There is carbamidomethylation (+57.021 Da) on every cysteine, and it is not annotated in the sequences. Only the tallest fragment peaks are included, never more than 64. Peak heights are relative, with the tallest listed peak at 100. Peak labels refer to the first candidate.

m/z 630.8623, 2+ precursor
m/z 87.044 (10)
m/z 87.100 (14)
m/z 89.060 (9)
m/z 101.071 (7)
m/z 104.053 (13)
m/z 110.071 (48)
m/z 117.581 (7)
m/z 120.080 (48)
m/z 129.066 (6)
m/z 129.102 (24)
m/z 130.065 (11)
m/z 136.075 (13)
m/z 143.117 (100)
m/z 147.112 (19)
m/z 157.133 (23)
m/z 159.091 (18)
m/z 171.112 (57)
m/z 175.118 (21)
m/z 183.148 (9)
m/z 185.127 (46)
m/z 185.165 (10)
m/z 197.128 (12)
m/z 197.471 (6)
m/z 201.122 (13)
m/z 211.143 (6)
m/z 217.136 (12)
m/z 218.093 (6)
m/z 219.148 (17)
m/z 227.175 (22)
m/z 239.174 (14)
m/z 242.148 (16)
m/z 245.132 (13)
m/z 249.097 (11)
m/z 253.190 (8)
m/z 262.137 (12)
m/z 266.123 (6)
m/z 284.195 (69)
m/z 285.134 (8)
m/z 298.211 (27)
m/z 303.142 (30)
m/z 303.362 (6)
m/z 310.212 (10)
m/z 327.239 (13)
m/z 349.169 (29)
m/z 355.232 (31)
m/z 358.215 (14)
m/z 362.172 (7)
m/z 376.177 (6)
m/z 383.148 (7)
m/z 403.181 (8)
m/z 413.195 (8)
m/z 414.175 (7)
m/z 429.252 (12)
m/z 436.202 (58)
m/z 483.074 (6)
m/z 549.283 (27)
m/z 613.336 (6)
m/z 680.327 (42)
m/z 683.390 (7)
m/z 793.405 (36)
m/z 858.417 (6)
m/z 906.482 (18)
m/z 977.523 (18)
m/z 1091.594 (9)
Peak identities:
147.112  y(1) +K
262.137  y(2) +D
349.169  y(3) +S
436.202  y(4) +S
549.283  y(5) +I
680.327  y(6) +M
793.405  y(7) +L
906.482  y(8) +L
977.523  y(9) +A
171.112  b(2) +GI
284.195  b(3) +L
355.232  b(4) +A
129.102  y(1)-H2O
143.117  a(2)
327.239  a(4)
157.133  internal LA-CO
185.127  internal LA
201.122  internal IS
217.136  internal LM-CO
227.175  internal IL
245.132  internal LM
298.211  internal ILA
358.215  internal LLM
403.181  internal ISSD
429.252  internal ALLM
104.053  imm. M
Proposed peptide: GILALLMISSDK
Confidence: confident
Calculated monoisotopic mass: 1259.7159 Da; Matched intensity: 62%; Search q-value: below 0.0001; Protein match: UDP-glucuronate decarboxylase (Uxs, A0A0K2GFL2)

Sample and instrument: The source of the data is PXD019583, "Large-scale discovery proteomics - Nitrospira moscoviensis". Sampled organism(s): Nitrospira moscoviensis. The sample: run type: fraction series; strain: M-1; genome: NZ_CP011801.1; material: cells; medium: NOB mineral salts medium with nitrite; setting: membrane bioreactor, steady state; extract: soluble protein fraction, high pH reversed-phase fractionated; fraction: high pH fraction 8. The digesting enzyme was trypsin. Acquisition was done on Q Exactive.